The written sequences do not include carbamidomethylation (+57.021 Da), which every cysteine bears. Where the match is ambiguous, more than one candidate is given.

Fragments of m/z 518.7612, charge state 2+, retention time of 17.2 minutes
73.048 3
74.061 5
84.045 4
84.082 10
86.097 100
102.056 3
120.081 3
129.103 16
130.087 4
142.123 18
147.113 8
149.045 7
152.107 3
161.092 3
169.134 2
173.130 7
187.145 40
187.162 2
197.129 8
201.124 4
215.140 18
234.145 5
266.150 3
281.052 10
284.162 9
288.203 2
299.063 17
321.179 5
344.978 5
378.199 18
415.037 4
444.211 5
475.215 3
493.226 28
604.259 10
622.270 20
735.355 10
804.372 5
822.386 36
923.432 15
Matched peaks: y_1 +K at 147.11, y_2 +S at 234.15, y_3 +S at 321.18, y_4 +G at 378.20, y_5 +N(deam) at 493.23, y_6 +E at 622.27, y_7 +L at 735.36, y_8 +S at 822.39, y_9 +T at 923.43, b_2 +IT at 215.14, y_1-H2O at 129.10, y_1-NH3 at 130.09, y_5-H2O at 475.22, y_6-H2O at 604.26, y_8-H2O at 804.37, b_2-H2O at 197.13, b_3-H2O at 284.16, a_2 at 187.15, int SL-CO at 173.13, int SL at 201.12, Imm-T at 74.06, Imm-E-H2O at 84.05, Imm-K-NH3 at 84.08, Imm-L/I at 86.10, Imm-E at 102.06
Best match: ITSLEN(deam)GSSK (99%)
Theoretical neutral mass: 1035.5084 Da
Error: -0.6 ppm
Backbone bonds with an ion: 9 of 9
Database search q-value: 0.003
Source protein: Ribosomal protein S15 (FUG_LOCUS562327, A0A2H3HJT3)
Position in protein: 169-178
Protein's organism: Gibberella zeae
Order taken from the database: none

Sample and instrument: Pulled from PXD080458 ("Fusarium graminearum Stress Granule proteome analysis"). Derived from Fusarium graminearum. Recorded for this sample: extract: stress granule-enriched fraction. The digestion used trypsin. Acquisition was done on Q Exactive.